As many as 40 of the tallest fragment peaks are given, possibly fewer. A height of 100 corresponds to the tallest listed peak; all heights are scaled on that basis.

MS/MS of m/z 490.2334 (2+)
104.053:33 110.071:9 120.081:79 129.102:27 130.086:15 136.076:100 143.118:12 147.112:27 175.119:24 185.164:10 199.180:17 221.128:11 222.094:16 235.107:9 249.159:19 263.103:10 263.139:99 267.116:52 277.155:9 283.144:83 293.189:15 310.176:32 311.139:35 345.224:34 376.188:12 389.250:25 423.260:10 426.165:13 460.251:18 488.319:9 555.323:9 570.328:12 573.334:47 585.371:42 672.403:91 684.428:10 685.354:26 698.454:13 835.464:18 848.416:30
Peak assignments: 147.112 = y1+, 310.176 = y2+, 423.260 = y3+, 570.328 = y4+, 685.354 = y5+, 848.416 = y6+, 129.102 = y1-H2O+, 130.086 = y1-NH3+, 277.155 = y4-NH3++, 267.116 = a2+, 376.188 = int. DFL, 426.165 = int. YDF, 104.053 = immonium M, 120.081 = immonium F, 136.076 = immonium Y
Candidate sequences:
1. MYDFLYK, near certain
Molecular formula: C48H66N8O12S; Calculated mass: 978.4521 Da; Share of listed intensity explained: 41%; Order not fixed by the main ion series: none

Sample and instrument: Cecal microbial cells incubated anaerobically at 37 °C in 10-fold diluted Gifu medium with 4 g/l inulin or U-13C-inulin; proteins trypsin-digested; label-free DDA LC-MS/MS on Orbitrap Fusion. Proteins were digested with trypsin. Peptides were fragmented with HCD and the spectra were recorded on Orbitrap Fusion.